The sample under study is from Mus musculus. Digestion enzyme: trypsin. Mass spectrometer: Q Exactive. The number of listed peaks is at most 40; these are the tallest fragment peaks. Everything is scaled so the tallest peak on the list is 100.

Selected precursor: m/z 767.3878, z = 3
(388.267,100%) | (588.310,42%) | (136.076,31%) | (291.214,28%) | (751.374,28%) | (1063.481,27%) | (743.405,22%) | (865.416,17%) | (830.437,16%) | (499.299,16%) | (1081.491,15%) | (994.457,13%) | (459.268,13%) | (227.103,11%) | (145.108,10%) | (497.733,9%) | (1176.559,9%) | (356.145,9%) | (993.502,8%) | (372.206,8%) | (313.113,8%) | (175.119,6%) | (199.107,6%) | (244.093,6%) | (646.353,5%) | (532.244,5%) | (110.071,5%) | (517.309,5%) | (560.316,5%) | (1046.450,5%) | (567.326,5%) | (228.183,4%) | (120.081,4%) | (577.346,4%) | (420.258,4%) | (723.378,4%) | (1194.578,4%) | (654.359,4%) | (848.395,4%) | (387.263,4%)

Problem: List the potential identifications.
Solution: [+144.1021]-VTNEYNESLLYSPEEPK[+144.1021], almost certain

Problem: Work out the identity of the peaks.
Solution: 388.267 (y2) | 588.310 (b4) | 136.076 (imm(Y)) | 291.214 (y1) | 751.374 (b5) | 1063.481 (b8-H2O) | 743.405 (y5) | 865.416 (b6) | 830.437 (y6) | 499.299 (y3-H2O) | 1081.491 (b8) | 994.457 (b7) | 459.268 (b3) | 227.103 (int(PE)) | 145.108 (tag ion) | 1176.559 (b9-H2O) | 356.145 (int(PEE)) | 993.502 (y7) | 372.206 (y5++) | 199.107 (int(PE-CO)) | 244.093 (int(NE)) | 646.353 (y4) | 517.309 (y3) | 560.316 (a4) | 723.378 (a5) | 1194.578 (b9) | 848.395 (b6-NH3)

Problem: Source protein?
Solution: NAD kinase 2, mitochondrial (Nadk2, Q8C5H8), residues 366 to 382.

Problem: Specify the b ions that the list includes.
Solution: b3, b4, b5, b6, b7, b8 and b9.